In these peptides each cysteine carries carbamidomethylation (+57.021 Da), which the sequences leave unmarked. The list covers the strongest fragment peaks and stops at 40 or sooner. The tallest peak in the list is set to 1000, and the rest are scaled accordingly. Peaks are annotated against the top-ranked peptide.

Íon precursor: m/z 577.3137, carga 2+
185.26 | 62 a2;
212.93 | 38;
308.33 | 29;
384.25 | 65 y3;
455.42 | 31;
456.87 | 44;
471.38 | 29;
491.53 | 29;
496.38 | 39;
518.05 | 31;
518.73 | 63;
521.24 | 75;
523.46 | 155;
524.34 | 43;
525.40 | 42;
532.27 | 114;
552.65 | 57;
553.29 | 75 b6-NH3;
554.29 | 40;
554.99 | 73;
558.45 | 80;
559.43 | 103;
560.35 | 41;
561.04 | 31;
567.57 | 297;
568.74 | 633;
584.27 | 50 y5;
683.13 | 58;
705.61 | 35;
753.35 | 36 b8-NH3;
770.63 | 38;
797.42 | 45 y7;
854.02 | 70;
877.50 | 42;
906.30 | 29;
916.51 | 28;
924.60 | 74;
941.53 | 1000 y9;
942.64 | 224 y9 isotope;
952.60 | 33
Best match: LVSGNVSIIDH (confidence 99%)
Precursor mass error: -0.9 ppm; Intensity explained: 38%; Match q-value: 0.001; Order not shown by the fragments: L1-V2, S3-G4, N5-V6, S7-I8, I9-H11

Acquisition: The material is from Serendipita vermifera MAFF 305830. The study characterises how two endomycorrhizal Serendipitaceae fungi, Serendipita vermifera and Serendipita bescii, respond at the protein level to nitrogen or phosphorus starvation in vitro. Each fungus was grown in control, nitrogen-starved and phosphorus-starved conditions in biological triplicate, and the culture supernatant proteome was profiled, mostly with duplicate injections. The sample: method: 2D LC-MS/MS, LTQ Orbitrap. enzyme=trypsin. Expect fragment mass errors of up to 0.5 m/z.